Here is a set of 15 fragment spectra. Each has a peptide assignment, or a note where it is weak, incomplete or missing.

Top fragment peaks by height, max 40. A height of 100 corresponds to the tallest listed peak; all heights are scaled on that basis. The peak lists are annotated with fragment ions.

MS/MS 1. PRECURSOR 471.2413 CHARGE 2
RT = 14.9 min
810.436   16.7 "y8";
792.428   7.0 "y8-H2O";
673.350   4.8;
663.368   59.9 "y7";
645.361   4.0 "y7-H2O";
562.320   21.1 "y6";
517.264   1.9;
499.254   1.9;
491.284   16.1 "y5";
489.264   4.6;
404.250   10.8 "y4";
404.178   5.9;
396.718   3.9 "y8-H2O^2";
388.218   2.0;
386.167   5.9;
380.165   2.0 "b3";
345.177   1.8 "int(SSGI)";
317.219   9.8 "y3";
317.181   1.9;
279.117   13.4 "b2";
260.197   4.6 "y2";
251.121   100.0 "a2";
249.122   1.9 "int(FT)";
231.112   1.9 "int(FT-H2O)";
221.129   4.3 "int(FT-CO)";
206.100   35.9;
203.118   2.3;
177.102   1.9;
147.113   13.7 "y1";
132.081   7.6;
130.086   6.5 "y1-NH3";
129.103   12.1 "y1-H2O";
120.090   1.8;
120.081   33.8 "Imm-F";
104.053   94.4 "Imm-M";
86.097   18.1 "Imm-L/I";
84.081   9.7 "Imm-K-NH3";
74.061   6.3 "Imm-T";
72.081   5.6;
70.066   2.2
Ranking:
  MFTASSGIK (very high, 99%)
PTMs: none; Elemental formula: C41H68N10O13S; Calculated monoisotopic mass: 940.4688 Da

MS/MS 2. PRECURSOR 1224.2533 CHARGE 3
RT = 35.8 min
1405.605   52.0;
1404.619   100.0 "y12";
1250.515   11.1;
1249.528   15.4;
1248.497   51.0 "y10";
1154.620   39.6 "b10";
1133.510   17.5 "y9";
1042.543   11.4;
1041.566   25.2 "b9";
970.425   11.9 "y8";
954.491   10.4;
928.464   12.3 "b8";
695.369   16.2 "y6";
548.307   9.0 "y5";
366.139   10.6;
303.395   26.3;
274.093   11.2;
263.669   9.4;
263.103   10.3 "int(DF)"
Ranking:
  KNNPQAFQILSSTFVDFTDIGVDYC(+57.02)DFSVQSK (high, 90%)
PTMs: carbamidomethylation on C25; Elemental formula: C164H244N40O54S; Calculated monoisotopic mass: 3669.7297 Da

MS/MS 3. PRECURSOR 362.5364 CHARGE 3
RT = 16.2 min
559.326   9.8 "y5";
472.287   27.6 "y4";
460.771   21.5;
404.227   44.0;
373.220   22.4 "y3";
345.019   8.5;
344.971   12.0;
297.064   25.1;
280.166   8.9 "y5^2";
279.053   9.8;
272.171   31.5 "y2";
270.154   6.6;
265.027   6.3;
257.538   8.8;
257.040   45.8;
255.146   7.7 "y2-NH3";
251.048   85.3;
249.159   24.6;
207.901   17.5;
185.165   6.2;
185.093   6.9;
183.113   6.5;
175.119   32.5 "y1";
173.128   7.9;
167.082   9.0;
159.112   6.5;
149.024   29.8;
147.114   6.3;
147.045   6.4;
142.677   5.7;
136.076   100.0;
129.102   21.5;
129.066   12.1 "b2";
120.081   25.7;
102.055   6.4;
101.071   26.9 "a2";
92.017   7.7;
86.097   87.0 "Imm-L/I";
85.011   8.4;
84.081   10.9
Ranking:
  GAPSITSVTPR (very high, 99%)
PTMs: none; Elemental formula: C46H80N14O16; Calculated monoisotopic mass: 1084.5877 Da

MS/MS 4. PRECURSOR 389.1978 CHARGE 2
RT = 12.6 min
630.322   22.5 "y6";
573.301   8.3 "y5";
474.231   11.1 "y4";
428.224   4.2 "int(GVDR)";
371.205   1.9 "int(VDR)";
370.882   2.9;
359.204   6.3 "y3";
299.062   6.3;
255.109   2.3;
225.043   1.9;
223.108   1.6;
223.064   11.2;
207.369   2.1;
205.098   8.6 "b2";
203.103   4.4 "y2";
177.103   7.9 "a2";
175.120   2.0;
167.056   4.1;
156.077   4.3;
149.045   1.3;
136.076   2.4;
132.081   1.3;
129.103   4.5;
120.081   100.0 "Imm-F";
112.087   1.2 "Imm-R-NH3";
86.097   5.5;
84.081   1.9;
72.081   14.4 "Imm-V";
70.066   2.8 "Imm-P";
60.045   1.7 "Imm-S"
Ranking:
  FGVDRPS (very high, 99%)
PTMs: none; Elemental formula: C34H52N10O11; Calculated monoisotopic mass: 776.3817 Da

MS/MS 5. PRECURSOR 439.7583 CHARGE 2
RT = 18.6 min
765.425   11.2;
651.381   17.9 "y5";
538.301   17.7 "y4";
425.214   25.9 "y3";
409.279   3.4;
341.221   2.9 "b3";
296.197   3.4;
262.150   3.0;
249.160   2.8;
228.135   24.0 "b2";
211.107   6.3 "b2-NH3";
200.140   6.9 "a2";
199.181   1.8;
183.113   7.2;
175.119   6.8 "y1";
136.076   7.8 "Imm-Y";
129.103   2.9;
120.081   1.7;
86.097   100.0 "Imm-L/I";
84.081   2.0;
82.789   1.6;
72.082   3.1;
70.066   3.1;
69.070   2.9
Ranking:
  NLLLSYR (high, 90%)
PTMs: none; Elemental formula: C40H67N11O11; Calculated monoisotopic mass: 877.5022 Da

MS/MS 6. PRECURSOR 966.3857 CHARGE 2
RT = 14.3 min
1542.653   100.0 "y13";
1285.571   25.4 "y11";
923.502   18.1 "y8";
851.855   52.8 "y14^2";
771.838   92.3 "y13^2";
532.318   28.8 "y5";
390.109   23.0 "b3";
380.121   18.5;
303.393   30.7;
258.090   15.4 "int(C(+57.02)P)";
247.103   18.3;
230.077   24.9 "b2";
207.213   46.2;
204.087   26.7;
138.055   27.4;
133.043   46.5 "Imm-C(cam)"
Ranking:
  DNC(+57.02)PC(+57.02)SDC(+57.02)YLDSAKAR (high, 90%)
PTMs: carbamidomethylation on C3, carbamidomethylation on C5 and carbamidomethylation on C8; Elemental formula: C75H118N24O30S3; Calculated monoisotopic mass: 1930.7608 Da

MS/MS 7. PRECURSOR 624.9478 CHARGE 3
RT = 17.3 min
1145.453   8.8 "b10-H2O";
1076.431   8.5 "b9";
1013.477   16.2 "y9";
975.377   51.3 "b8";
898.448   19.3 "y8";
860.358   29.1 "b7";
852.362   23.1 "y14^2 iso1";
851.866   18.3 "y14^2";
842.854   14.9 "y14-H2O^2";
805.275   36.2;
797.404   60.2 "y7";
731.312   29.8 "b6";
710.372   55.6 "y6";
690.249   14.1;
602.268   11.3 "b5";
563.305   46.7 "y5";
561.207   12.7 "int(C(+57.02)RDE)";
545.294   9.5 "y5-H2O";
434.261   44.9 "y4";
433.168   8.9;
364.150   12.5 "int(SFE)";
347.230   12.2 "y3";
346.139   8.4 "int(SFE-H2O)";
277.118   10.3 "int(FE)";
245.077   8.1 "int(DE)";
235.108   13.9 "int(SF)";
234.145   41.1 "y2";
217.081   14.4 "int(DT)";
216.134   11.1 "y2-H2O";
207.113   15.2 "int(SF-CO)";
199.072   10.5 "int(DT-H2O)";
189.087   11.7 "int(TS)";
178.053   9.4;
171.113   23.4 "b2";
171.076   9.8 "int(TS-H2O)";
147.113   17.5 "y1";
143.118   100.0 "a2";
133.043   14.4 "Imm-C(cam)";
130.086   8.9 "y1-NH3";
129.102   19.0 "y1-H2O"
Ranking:
  GLC(+57.02)RDEEDTSFESLSK (very high, 99%)
PTMs: carbamidomethylation on C3; Elemental formula: C76H121N21O32S; Calculated monoisotopic mass: 1871.8207 Da

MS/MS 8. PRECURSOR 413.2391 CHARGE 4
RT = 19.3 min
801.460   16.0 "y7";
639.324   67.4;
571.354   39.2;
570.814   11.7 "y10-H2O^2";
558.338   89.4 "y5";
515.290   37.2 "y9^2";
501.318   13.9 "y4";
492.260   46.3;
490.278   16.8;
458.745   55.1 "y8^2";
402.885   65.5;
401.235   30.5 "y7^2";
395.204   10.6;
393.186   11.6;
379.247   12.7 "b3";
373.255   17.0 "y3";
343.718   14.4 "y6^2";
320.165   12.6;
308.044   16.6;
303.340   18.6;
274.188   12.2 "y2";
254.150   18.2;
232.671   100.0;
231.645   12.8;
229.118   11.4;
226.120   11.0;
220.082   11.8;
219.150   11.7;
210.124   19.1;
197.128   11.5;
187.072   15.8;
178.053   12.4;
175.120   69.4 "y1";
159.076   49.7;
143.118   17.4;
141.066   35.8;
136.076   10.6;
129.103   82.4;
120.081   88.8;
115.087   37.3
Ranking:
  HKIIELDDKGQVVR (very high, 98%)
PTMs: none; Elemental formula: C72H124N22O22; Calculated monoisotopic mass: 1648.9261 Da

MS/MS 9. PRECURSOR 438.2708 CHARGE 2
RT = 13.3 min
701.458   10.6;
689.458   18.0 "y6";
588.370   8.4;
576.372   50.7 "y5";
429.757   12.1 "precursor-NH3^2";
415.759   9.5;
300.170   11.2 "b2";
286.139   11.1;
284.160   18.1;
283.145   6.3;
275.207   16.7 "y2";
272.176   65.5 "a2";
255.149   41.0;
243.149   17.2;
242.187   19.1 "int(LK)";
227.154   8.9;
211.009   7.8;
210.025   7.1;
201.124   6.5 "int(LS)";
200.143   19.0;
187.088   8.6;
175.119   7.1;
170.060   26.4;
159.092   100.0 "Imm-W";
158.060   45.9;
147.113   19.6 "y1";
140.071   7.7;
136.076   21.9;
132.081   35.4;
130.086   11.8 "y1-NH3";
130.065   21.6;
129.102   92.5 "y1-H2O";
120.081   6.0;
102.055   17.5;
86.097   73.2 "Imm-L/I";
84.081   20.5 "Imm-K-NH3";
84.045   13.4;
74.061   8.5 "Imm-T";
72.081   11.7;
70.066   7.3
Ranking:
  WLSTLKK (very high, 98%)
PTMs: none; Elemental formula: C42H70N10O10; Calculated monoisotopic mass: 874.5276 Da

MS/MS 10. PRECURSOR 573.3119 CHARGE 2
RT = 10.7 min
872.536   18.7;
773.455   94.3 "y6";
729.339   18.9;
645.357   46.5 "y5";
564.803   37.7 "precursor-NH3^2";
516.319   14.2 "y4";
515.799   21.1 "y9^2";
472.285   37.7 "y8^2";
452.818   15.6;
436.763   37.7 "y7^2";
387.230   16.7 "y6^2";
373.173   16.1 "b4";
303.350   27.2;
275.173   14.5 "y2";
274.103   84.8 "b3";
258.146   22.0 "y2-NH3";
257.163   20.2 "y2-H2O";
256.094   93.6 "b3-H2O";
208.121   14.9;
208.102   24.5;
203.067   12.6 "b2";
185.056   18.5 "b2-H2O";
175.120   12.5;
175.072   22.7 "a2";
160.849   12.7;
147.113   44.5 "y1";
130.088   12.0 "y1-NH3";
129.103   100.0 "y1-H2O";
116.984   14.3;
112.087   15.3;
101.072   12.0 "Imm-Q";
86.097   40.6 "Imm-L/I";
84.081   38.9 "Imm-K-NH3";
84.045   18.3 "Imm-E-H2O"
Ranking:
  DSAVKELQQK (very high, 99%)
PTMs: none; Elemental formula: C48H84N14O18; Calculated monoisotopic mass: 1144.6088 Da

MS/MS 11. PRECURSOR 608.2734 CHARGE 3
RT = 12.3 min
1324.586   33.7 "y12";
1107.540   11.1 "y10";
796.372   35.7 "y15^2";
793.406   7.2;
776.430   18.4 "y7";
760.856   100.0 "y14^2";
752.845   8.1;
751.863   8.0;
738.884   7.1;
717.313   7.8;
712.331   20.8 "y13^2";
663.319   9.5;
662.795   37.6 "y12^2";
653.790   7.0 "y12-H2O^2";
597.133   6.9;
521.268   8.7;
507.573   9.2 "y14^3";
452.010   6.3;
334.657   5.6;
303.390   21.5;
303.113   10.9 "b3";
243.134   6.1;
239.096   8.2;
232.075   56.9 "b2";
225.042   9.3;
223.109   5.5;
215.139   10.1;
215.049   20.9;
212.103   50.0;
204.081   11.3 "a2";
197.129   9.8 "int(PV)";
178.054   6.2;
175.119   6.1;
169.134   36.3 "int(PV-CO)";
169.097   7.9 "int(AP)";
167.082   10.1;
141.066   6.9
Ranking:
  AC(+57.02)APVGC(+57.02)SEDLGRDSTK (high, 90%)
PTMs: carbamidomethylation on C2 and carbamidomethylation on C7; Elemental formula: C71H119N23O29S2; Calculated monoisotopic mass: 1821.7985 Da

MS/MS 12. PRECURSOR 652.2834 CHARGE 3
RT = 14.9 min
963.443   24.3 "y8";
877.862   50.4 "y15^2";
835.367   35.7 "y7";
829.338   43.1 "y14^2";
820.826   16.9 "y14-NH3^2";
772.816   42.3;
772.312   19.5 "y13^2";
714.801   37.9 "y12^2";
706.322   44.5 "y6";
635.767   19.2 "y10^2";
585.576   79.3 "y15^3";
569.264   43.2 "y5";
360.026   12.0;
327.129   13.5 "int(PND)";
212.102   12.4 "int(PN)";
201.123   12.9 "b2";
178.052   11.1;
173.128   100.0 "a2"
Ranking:
  SIPNDGTC(+57.02)FQEHSSYGR (very high, 99%)
PTMs: carbamidomethylation on C8; Elemental formula: C81H119N25O30S; Calculated monoisotopic mass: 1953.8275 Da

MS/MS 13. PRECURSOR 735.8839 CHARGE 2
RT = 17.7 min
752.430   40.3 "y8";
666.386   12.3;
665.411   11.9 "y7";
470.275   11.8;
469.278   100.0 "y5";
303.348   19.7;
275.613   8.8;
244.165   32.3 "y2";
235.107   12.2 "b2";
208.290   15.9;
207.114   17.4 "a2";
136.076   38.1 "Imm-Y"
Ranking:
  AYQDQISPVPGAPK (high, 90%)
PTMs: none; Elemental formula: C66H103N17O21; Calculated monoisotopic mass: 1469.7514 Da

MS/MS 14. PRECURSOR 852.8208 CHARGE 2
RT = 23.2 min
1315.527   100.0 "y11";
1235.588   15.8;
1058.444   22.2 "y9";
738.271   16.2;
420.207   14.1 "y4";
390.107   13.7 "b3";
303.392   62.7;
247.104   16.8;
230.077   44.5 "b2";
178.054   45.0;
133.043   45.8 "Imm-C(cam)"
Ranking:
  DNC(+57.02)PC(+57.02)SDC(+57.02)YLDSAK (high, 90%)
PTMs: carbamidomethylation on C3, carbamidomethylation on C5 and carbamidomethylation on C8; Elemental formula: C66H101N19O28S3; Calculated monoisotopic mass: 1703.6226 Da

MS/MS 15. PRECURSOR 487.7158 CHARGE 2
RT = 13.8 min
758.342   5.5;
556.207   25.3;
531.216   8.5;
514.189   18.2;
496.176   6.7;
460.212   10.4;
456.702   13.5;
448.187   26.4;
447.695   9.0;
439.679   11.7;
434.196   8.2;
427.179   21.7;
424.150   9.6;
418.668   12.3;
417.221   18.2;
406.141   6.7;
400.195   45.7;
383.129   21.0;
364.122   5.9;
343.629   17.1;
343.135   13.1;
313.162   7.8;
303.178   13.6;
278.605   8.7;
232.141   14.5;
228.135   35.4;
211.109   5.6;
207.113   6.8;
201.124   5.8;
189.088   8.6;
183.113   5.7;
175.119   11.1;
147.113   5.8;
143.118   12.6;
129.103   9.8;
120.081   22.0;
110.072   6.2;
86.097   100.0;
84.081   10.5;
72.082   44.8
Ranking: no reliable match

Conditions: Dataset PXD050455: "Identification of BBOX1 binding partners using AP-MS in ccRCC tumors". Origin (species): Homo sapiens. The sample: material: cell-derived xenograft tumor; extract: HA-agarose immunoprecipitate, tryptic digest. Proteins were cut into peptides with trypsin. Fragmentation: HCD; instrument: Q Exactive HF.